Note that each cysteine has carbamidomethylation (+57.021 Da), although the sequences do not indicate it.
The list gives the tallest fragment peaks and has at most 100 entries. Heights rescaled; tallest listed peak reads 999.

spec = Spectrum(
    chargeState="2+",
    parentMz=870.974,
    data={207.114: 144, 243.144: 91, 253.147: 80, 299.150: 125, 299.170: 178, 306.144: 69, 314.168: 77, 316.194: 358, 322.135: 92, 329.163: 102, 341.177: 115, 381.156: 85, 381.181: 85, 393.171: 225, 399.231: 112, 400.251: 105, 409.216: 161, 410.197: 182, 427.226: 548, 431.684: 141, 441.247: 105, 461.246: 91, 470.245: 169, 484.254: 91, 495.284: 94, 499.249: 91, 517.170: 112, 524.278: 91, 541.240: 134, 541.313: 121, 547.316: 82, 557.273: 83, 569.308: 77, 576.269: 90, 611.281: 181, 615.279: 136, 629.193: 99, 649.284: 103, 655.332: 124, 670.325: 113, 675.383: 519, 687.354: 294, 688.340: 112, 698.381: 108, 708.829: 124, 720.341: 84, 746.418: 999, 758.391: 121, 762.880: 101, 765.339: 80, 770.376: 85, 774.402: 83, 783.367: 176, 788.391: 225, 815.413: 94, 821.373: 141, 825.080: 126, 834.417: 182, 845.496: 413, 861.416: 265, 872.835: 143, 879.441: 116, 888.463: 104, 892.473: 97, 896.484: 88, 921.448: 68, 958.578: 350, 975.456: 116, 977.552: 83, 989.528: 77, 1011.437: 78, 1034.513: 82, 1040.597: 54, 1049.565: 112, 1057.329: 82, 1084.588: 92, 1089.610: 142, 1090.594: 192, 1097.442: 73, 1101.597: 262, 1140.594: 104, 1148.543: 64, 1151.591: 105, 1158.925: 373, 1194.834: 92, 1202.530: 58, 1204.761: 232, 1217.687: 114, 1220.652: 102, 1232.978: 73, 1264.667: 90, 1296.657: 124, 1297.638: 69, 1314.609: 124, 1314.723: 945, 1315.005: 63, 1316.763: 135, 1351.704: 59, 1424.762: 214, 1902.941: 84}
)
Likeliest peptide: ANIQPQMLVAGATSIAR
Match confidence: high
Formula: C74H129N23O23S; Backbone bonds with an ion: 9 of 16; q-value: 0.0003; Source protein: Vinculin (VCL, P18206); Measured neutral mass: 1739.933 Da; Peptide ends: one end was not made by the enzyme; Order not shown by the fragments: A1-I3, G11-A12, T13-R17
Interpreted peaks: b3 at 299.170, b4-H2O at 409.216, b4-NH3 at 410.197, b4 at 427.226, internal-PQML at 470.245, b5 at 524.278, y5 at 547.316, y7 at 675.383, y8 at 746.418, b7 at 783.367, y9 at 845.496, b8-NH3 at 879.441, y10 at 958.578, b10-NH3 at 1049.565, y11 at 1089.610, y12 at 1217.687, y13 at 1314.723, y14-H2O at 1424.762

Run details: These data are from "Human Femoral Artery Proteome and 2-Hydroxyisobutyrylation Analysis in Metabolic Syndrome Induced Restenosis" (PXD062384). The sample originates from Homo sapiens. The proteins were cleaved with trypsin. MS instrument: timsTOF Pro. Fragment m/z values are singly charged equivalents where a charge could be assigned, and as recorded otherwise.